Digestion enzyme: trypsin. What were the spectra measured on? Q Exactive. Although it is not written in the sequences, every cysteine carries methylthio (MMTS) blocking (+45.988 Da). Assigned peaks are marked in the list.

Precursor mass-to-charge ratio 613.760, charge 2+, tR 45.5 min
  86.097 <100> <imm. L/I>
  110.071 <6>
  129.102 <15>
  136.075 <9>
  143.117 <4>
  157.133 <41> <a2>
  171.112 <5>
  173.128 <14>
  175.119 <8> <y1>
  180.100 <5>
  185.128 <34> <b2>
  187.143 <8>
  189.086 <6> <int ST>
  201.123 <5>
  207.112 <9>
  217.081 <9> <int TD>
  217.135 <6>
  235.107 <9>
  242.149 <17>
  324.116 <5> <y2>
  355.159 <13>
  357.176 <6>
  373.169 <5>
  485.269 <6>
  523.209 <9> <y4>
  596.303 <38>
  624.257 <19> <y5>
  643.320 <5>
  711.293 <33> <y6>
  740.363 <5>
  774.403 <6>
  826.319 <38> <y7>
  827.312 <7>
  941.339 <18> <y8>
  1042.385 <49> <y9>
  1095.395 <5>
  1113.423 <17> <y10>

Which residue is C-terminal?
R, arginine.

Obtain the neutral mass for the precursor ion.
A neutral mass of 1225.505 Da follows from (m/z − 1.00728) × 2.

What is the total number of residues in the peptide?
It has 11 residues.

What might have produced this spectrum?
IATDDSTAQCR (confidence 99%)

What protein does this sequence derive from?
Ornithine decarboxylase (SPE1, P08432), residues 202 to 212.